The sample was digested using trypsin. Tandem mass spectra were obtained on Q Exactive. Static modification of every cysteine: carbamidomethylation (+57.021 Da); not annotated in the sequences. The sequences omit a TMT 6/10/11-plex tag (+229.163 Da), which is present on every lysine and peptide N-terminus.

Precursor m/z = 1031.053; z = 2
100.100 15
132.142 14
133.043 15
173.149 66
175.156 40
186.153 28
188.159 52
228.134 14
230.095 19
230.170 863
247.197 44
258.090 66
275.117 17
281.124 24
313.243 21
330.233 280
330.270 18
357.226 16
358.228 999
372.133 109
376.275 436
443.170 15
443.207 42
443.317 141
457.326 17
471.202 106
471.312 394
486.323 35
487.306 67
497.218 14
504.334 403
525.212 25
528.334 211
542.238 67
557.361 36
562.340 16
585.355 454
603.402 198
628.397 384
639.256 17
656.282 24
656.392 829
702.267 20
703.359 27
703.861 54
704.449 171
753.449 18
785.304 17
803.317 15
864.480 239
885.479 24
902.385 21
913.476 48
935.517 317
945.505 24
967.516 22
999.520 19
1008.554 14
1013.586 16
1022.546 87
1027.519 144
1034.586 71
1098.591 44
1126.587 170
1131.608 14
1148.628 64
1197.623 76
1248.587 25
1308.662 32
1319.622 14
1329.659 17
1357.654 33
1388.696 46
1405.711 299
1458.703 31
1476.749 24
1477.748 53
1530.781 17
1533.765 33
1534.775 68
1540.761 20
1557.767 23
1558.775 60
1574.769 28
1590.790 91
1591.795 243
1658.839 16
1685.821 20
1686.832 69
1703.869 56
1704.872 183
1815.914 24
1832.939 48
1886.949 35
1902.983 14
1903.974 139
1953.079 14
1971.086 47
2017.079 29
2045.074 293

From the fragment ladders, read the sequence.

A neutral mass of 2060.091 Da follows from the precursor at m/z 1031.053 with charge 2+.

Stepping through the y ions from the C-terminus, beginning from water plus a proton (19.018):
y1 376.275: +357.257 = K(+229.16)
y2 504.334: +128.059 = Q
y3 603.402: +99.068 = V
y4 704.449: +101.047 = T
y5 864.480: +160.031 = C(+57.02)
y6 935.517: +71.037 = A
y7 1034.586: +99.069 = V
y8 1148.628: +114.042 = N
y9 1308.662: +160.034 = C(+57.02)
y10 1405.711: +97.049 = P
y11 1476.749: +71.038 = A
y12 1533.765: +57.016 = G
y13 1590.790: +57.025 = G
y14 1703.869: +113.079 = L/I
Between the last y ion and the whole peptide (MH+): 357.23 = Q with the terminal +229.16

The b-ion series, read from the N-terminus, with a start of 1.007 (one proton):
b1 358.228: +357.221 = Q with the terminal +229.16
b2 471.312: +113.084 = L/I
b3 528.334: +57.022 = G
b4 585.355: +57.021 = G
b5 656.392: +71.037 = A
b6 753.449: +97.057 = P
b7 913.476: +160.027 = C(+57.02)
b8 1027.519: +114.043 = N
b9 1126.587: +99.068 = V
b10 1197.623: +71.036 = A
b11 1357.654: +160.031 = C(+57.02)
b12 1458.703: +101.049 = T
b13 1557.767: +99.064 = V
b14 1685.821: +128.054 = Q
Between the last b ion and the whole peptide (MH+ - H2O): 357.27 = K(+229.16)

QIGGAPCNVACTVQK is the matched peptide, and its calculated mass is 2060.091 Da. The ladders do not distinguish L from I.

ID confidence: firm
Fragment ions:
ion	m/z
b1+	358.228
intact tag	230.170
b5+	656.392
b4+	585.355
y1+	376.275
y2+	504.334
b2+	471.312
a5+	628.397
y6+	935.517
y10+	1405.711
a1+	330.233
y5+	864.480
b3+	528.334
y3+	603.402
y4+	704.449
b9+	1126.587
b8+	1027.519
a2+	443.317
internal-PCN	372.133
internal-PCNV	471.202
y13+	1590.790
prec-NH3++	1022.546
b10+	1197.623
y7+	1034.586
y2-NH3+	487.306
internal-PCNVA	542.238
internal-PC	258.090
y8+	1148.628
y14+	1703.869
b7+	913.476
y10-NH3+	1388.696
a9+	1098.591
a4+	557.361
y2-H2O+	486.323
b11+	1357.654
y12+	1533.765
y9+	1308.662
b12+	1458.703
y10++	703.359
a7+	885.479
y11+	1476.749
b13+	1557.767
b14+	1685.821
internal-PCNVAC	702.267
internal-PC-CO	230.095
a8+	999.520
b6+	753.449
a11+	1329.659
imm C(cam)	133.043
internal-APCN	443.170
internal-VQ	228.134
y8-NH3+	1131.608